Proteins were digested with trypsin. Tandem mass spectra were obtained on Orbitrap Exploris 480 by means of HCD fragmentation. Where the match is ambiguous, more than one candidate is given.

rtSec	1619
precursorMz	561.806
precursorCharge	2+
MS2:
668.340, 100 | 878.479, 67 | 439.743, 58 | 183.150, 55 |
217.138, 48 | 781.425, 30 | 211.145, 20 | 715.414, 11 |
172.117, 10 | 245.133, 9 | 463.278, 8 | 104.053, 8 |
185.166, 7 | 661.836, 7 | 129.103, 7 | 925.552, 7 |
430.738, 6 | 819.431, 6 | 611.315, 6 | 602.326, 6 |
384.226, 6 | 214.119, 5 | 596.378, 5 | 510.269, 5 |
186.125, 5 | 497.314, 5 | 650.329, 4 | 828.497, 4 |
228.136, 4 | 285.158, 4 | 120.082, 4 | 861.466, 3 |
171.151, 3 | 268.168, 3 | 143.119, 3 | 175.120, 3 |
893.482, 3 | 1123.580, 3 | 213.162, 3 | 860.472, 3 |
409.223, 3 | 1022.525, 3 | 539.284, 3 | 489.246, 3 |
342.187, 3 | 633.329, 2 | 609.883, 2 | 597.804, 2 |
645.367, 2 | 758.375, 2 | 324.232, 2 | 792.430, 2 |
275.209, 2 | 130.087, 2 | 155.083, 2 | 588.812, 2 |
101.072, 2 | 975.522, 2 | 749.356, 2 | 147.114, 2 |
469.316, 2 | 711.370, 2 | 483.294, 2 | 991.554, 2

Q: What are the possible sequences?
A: {"MLPIGTTFSR": "99%"}

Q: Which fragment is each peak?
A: immonium M at 104.05 | immonium F at 120.08 | y1+ at 175.12 | int(LP-CO) at 183.15 | int(LP) at 211.15 | a2+ at 217.14 | b2+ at 245.13 | int(PIG) at 268.17 | int(LPI) at 324.23 | b3+ at 342.19 | y3+ at 409.22 | y8-H2O++ at 430.74 | y8++ at 439.74 | y4+ at 510.27 | y5+ at 611.32 | y6-H2O+ at 650.33 | y6+ at 668.34 | y7+ at 781.43 | y8-H2O+ at 860.47 | b8+ at 861.47 | y8+ at 878.48
Probable second peptide in the scan: IVGGVAVINVGAATETEMKEKK (4+, m/z 561.82): y1+ at 147.11 | b2+ at 213.16 | y2+ at 275.21 | b6+ at 497.31 | b7+ at 596.38 | y6+ at 792.43 | y7+ at 893.48 | y8+ at 1022.53 | y9+ at 1123.58